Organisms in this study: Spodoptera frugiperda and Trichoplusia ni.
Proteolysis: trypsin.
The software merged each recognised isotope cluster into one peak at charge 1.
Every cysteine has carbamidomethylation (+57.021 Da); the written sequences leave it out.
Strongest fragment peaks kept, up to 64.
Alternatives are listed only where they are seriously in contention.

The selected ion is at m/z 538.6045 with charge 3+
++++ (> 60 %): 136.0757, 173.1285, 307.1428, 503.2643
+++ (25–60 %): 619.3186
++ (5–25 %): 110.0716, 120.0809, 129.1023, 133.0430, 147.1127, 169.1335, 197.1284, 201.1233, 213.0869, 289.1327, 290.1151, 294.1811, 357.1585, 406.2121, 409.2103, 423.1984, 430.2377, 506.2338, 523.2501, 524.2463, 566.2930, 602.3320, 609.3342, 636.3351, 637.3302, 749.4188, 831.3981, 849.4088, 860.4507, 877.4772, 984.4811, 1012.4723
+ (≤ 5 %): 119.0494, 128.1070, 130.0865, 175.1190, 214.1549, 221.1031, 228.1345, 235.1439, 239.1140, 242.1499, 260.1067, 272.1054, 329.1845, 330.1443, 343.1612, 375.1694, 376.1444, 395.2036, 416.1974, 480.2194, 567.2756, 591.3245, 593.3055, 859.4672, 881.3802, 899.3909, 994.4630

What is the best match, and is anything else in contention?
DGLHTLPDYVPVCK
Assignment confidence: secure, 99%

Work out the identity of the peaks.
110.07 imm H, 129.10 y(1)-H2O, 130.09 y(1)-NH3, 133.04 imm C(cam), 136.08 imm Y, 147.11 y(1), 169.13 internal VP-CO, 197.13 internal VP, 213.09 internal PD, 221.10 internal HT-H2O, 239.11 internal HT, 260.11 internal VC, 289.13 y(2)-H2O, 290.12 y(2)-NH3, 307.14 y(2), 357.16 internal PVC, 395.20 a(4), 406.21 y(3), 423.20 b(4), 503.26 y(4), 506.23 b(5)-H2O, 524.25 b(5), 602.33 y(5), 609.33 a(6), 619.32 b(6)-H2O, 637.33 b(6), 831.40 b(8)-H2O, 849.41 b(8), 984.48 a(9), 994.46 b(9)-H2O, 1012.47 b(9)

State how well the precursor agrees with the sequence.
We calculate m/z 538.6046, so the error is -0.2 ppm.

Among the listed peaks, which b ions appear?
b4, b5, b6, b8 and b9.

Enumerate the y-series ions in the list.
y1, y2, y3, y4 and y5.

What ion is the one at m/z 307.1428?
Peak at m/z 307.1428, assigned y(2): the last 2 residues (CK), charge 1+.